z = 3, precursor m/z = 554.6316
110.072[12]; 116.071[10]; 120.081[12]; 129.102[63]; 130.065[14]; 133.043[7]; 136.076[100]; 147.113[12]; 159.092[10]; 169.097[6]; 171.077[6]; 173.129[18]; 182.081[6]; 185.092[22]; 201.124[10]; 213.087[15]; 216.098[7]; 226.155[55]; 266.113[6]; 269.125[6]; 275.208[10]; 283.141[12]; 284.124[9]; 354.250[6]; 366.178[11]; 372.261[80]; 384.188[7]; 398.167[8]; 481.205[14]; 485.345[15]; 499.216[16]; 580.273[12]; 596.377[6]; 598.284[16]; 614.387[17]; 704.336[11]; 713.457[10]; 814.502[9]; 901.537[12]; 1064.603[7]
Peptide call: DPANTVYSTVEIPKK [99%]
Mods: none; Calculated monoisotopic mass: 1660.8672 Da; Share of listed intensity explained: 85%; Backbone bonds with an ion: 13 of 14; Protein match: SLAM family member 7 (SLAMF7, Q9NQ25); Species: Homo sapiens
Fragment ions: {"129.102": "y1-18", "136.076": "immonium Y", "147.113": "y1", "169.097": "int PA", "173.129": "int TV-28", "185.092": "a2", "201.124": "int TV", "213.087": "b2", "216.098": "int NT", "226.155": "int PK", "266.113": "b3-18", "275.208": "y2", "283.141": "int PAN", "284.124": "b3", "354.250": "y3-18", "372.261": "y3", "384.188": "int PANT", "398.167": "b4", "481.205": "b5-18", "485.345": "y4", "499.216": "b5", "580.273": "b6-18", "596.377": "y5-18", "598.284": "b6", "614.387": "y5", "713.457": "y6", "814.502": "y7", "901.537": "y8", "1064.603": "y9"}

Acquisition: Species: Homo sapiens. Conditions of this sample: strain: EBV-transformed B-lymphoblastoid cell line; material: cells; medium: RPMI with 10% fetal calf serum; extract: HLA-DQ bound peptides, anti-DQ affinity purification and acid elution; method: nano-LC C18, Q Exactive data-dependent acquisition, positive mode. Acquired with HCD fragmentation.